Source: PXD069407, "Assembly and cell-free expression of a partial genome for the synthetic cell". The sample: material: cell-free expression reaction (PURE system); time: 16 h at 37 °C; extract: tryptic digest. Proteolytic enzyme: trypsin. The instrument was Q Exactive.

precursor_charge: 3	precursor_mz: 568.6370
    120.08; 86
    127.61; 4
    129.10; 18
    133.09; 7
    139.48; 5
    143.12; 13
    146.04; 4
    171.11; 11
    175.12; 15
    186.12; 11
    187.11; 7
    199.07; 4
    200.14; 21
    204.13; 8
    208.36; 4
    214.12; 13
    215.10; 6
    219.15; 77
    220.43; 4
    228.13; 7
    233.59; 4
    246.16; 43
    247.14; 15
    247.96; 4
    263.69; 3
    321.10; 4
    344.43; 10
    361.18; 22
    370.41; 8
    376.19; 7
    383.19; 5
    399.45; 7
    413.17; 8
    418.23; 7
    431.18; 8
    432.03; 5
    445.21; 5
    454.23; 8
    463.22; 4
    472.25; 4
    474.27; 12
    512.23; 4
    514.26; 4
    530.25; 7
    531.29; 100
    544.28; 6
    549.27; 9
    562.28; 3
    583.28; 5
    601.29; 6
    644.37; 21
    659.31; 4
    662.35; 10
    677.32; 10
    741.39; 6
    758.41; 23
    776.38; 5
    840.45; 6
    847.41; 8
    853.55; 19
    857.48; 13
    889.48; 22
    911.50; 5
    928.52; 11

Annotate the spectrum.
175.12,y1
246.16,y2
361.18,y3
474.27,y4
531.29,y5
644.37,y6
758.41,y7
857.48,y8
928.52,y9
247.14,b2
376.19,b3
463.22,b4
562.28,b5
677.32,b6
776.38,b7
847.41,b8
514.26,y5-NH3
741.39,y7-NH3
840.45,y8-NH3
911.50,y9-NH3
445.21,b4-H2O
544.28,b5-H2O
659.31,b6-H2O
219.15,a2
143.12,internal VA-CO
171.11,internal VA
186.12,internal VN-CO
187.11,internal SV
200.14,internal NL-CO
214.12,internal VN
215.10,internal VD
228.13,internal NL
431.18,internal ESVD
120.08,Imm-F

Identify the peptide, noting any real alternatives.
FVESVDVAVNLGIDAR
Posterior probability: 0.99

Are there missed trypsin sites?
Missed sites: 0.

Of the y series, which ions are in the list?
y1, y2, y3, y4, y5, y6, y7, y8 and y9.

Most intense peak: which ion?
The m/z 531.29 peak is y5, meaning the last 5 residues (GIDAR), charge 1+.